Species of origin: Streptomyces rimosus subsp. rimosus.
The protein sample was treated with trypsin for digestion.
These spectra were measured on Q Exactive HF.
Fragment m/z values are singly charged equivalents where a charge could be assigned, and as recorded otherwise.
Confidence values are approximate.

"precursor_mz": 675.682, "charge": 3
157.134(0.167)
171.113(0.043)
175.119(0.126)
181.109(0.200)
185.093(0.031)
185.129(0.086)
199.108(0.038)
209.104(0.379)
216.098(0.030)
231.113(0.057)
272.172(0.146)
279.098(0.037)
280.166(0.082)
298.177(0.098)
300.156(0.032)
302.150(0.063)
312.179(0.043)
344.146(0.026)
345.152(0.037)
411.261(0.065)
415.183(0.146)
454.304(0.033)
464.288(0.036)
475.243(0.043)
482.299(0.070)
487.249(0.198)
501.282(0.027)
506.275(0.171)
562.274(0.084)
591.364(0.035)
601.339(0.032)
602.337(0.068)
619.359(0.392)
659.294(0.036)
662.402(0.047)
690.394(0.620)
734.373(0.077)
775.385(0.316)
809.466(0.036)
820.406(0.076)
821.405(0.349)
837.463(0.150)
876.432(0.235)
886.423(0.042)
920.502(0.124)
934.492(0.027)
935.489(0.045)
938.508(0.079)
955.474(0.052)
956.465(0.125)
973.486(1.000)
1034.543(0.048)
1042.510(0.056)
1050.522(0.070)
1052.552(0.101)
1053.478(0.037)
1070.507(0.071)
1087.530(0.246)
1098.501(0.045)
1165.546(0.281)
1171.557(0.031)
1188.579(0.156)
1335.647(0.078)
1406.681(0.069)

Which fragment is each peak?
* 175.119 = y1
* 312.179 = y2
* 475.243 = y3
* 562.274 = y4
* 775.385 = y6
* 876.432 = y7
* 973.486 = y8
* 487.249 = y8^2
* 1087.530 = y9
* 1188.579 = y10
* 1335.647 = y11
* 1406.681 = y12
* 209.104 = b2
* 506.275 = b5
* 619.359 = b6
* 690.394 = b7
* 837.463 = b8
* 938.508 = b9
* 1052.552 = b10
* 659.294 = y5-NH3
* 955.474 = y8-H2O
* 956.465 = y8-NH3
* 1070.507 = y9-NH3
* 1171.557 = y10-NH3
* 935.489 = y17-H2O^2
* 920.502 = b9-H2O
* 1034.543 = b10-H2O
* 181.109 = a2
* 591.364 = a6
* 662.402 = a7
* 809.466 = a8
* 157.134 = int LA-CO
* 171.113 = int PT-CO
* 185.093 = int PS
* 185.129 = int LA
* 199.108 = int PT
* 216.098 = int TN
* 280.166 = int PSL-H2O
* 298.177 = int PSL
* 411.261 = int PSLL
* 482.299 = int PSLLA

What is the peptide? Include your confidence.
* HAPSLLAFTNPTVNSYHR (0.99)

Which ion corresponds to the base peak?
Peak at m/z 973.486, assigned y8: the last 8 residues (PTVNSYHR), charge 1+.

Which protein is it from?
Glutamine synthetase (glnA3, A0ABY3Z7X3), residues 303 to 320.

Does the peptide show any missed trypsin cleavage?
Zero missed sites.

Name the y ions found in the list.
y1, y2, y3, y4, y6, y7, y8, y9, y10, y11 and y12.